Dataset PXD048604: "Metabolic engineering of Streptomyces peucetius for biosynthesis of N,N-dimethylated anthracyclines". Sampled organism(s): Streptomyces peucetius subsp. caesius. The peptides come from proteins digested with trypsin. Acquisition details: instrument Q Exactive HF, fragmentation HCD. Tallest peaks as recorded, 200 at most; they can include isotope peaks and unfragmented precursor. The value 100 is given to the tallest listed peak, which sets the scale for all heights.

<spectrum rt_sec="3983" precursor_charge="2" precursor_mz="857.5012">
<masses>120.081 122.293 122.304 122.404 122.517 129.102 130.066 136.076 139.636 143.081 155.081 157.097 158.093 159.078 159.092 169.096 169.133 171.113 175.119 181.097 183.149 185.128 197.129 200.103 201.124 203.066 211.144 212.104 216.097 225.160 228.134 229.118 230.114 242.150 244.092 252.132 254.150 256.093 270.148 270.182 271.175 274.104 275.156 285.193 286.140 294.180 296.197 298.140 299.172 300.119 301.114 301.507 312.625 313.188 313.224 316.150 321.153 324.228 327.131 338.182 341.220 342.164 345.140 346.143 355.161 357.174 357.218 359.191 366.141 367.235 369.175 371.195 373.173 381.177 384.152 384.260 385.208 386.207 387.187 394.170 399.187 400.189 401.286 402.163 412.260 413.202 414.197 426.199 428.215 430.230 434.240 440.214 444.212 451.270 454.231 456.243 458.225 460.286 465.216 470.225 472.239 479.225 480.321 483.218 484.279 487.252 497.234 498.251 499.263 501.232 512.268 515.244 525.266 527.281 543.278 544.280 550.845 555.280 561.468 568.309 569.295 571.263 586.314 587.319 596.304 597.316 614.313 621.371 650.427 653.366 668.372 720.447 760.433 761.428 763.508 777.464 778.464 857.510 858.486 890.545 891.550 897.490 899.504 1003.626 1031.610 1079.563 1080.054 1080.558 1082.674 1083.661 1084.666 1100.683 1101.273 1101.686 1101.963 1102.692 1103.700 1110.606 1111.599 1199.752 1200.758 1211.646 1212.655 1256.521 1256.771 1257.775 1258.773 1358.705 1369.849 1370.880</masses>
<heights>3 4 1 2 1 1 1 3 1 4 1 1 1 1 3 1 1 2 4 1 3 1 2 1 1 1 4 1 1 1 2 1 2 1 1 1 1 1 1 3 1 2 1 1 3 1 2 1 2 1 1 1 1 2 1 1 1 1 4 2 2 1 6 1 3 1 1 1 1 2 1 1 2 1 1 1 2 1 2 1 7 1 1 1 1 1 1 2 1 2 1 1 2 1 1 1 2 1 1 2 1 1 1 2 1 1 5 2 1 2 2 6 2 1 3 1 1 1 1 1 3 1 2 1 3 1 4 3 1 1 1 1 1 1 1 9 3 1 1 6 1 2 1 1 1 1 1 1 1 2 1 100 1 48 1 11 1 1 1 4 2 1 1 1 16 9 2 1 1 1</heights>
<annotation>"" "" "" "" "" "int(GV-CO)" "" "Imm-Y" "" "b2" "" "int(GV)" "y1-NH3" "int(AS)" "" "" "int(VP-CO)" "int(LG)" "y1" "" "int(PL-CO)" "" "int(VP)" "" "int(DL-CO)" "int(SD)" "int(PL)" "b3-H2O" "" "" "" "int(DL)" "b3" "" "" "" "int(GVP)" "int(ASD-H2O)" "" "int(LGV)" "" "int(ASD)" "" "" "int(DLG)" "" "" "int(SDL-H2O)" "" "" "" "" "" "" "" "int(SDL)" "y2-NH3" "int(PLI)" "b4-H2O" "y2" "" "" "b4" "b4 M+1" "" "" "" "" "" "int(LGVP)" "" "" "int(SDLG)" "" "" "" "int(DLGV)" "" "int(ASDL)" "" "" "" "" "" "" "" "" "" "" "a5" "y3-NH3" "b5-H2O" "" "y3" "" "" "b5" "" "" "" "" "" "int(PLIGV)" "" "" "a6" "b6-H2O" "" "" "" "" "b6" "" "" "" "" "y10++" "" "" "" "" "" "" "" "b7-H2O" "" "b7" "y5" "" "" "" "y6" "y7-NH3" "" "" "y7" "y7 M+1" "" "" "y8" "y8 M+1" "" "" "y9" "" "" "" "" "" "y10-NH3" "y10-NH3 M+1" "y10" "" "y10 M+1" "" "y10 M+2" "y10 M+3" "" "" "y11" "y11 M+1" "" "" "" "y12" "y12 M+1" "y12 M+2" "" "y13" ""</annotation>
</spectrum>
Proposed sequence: AASDLGVPLIGVGLLYR
Match confidence: confident
Calculated mass: 1712.9825 Da
Error: +3.1 ppm
Matched intensity: 72%
Backbone bonds with an ion: 14 of 16
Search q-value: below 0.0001
Protein's organism: Streptomyces peucetius
Order taken from the database: G13-L14